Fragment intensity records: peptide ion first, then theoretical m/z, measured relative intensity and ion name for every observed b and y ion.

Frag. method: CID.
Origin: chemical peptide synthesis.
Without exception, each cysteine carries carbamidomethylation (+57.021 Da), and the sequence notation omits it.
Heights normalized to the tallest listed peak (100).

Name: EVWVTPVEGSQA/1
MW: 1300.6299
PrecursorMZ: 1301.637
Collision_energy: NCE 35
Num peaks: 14
491.210 1 y5
514.266 2 b4
590.278 2 y6
615.314 9 b5
687.331 100 y7
712.366 5 b6
788.378 48 y8
811.435 12 b7
887.447 10 y9
940.477 23 b8
997.499 7 b9
1073.526 42 y10
1084.531 24 b10
1212.589 39 b11

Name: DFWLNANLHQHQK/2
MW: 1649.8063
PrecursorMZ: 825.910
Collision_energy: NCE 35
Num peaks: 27
263.103 4 b2
275.171 7 y2
412.230 22 y3
449.182 37 b3
488.260 2 y8++
540.289 20 y4
545.281 20 y9++
562.266 15 b4
601.823 43 y10++
676.309 7 b5
677.348 72 y5
688.828 9 b11++
694.863 80 y11++
747.346 19 b6
752.858 76 b12++
768.397 100 y12++
790.432 37 y6
861.389 6 b7
904.475 50 y7
974.473 28 b8
975.512 59 y8
1089.555 83 y9
1111.532 39 b9
1202.639 30 y10
1239.591 35 b10
1376.649 28 b11
1504.708 6 b12

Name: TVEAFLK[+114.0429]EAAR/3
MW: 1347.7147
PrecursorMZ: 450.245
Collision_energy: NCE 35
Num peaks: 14
175.119 2 y1
201.123 11 b2
246.156 2 y2
317.193 4 y3
330.166 1 b3
344.690 6 y5++
401.203 6 b4
474.767 4 y7++
510.285 5 y8++
548.271 1 b5
574.807 100 y9++
624.341 3 y10++
661.356 1 b6
688.374 2 y5

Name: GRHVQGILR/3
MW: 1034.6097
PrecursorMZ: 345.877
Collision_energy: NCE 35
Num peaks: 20
175.119 9 y1
176.098 5 b3++
214.130 8 b2
225.632 9 b4++
229.658 1 y4++
288.203 16 y2
289.662 66 b5++
293.687 6 y5++
318.172 7 b6++
351.189 37 b3
374.714 5 b7++
401.287 6 y3
411.751 7 y7++
431.256 3 b8++
450.257 30 b4
458.309 100 y4
578.316 1 b5
586.367 25 y5
635.337 1 b6
685.436 1 y6

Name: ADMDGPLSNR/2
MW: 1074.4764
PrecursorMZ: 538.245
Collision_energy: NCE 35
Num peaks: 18
175.119 3 y1
187.071 5 b2
289.162 19 y2
318.112 8 b3
376.194 56 y3
433.139 47 b4
445.213 91 y8++
489.278 4 y4
490.160 24 b5
502.727 10 y9++
586.331 53 y5
587.213 9 b6
643.352 100 y6
700.297 33 b7
758.379 65 y7
787.329 11 b8
889.420 16 y8
901.372 3 b9